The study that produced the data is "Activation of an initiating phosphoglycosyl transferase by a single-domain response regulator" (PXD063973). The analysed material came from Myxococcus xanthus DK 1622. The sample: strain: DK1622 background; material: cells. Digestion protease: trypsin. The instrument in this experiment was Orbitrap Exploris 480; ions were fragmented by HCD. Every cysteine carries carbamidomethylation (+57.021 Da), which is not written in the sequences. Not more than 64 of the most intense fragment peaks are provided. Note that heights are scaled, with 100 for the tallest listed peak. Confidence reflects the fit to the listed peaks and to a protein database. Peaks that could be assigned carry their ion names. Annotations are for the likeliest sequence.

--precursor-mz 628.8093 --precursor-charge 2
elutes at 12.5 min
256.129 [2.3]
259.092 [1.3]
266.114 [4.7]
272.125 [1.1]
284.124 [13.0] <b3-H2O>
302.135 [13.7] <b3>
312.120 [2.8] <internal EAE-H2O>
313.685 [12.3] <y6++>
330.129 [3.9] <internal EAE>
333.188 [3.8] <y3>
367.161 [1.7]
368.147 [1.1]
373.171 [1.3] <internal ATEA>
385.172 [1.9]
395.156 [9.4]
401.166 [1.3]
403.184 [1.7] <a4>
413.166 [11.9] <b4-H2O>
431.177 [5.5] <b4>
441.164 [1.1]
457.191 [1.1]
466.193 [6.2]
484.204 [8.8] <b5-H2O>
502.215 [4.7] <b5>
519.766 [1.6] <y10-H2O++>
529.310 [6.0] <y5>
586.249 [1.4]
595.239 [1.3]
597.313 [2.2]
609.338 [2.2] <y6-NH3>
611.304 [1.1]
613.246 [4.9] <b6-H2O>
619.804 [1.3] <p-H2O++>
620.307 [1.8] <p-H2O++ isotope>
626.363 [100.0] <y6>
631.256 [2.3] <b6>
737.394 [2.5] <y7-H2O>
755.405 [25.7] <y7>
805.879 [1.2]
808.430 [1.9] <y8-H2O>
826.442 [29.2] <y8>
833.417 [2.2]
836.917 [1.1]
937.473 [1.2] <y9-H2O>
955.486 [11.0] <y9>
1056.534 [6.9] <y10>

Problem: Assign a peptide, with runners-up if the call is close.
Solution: EATEAEPPVSAR
Conf.: 99%